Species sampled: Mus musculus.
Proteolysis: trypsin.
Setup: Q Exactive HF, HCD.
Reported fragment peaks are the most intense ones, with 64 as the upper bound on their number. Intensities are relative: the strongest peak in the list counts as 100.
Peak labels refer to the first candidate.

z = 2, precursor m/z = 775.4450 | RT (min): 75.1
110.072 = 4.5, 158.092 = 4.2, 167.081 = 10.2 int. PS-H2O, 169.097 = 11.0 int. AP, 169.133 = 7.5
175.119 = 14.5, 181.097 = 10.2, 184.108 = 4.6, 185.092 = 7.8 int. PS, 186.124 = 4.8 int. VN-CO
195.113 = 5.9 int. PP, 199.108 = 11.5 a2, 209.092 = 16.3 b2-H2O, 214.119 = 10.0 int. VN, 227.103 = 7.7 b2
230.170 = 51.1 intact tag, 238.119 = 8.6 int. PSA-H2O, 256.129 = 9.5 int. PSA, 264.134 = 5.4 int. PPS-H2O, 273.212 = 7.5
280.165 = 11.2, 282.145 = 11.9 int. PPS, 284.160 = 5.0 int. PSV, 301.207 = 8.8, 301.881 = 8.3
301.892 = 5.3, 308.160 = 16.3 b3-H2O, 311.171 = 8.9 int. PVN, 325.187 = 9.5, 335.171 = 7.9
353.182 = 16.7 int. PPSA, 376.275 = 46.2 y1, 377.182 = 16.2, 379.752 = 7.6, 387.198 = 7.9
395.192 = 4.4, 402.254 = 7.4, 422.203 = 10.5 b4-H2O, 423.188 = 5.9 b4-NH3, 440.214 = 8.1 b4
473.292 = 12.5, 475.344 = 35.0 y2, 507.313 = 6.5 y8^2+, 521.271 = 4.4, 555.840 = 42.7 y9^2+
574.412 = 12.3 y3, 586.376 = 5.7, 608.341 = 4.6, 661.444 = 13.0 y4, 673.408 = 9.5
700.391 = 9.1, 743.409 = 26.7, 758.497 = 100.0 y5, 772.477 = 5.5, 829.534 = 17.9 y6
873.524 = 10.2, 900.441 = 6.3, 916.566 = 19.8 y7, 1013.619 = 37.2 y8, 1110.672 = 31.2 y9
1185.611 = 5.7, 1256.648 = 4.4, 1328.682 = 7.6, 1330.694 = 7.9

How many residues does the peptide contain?
Its length is 13 residues.

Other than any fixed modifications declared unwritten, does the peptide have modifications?
Yes, a TMT 6/10/11-plex tag on K13.

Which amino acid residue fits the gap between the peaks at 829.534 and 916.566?
The interval measures 87.032 and matches serine (S), residue mass 87.032.

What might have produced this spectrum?
#1 EPVNPPSAPSVVK[+229.1629] [99%]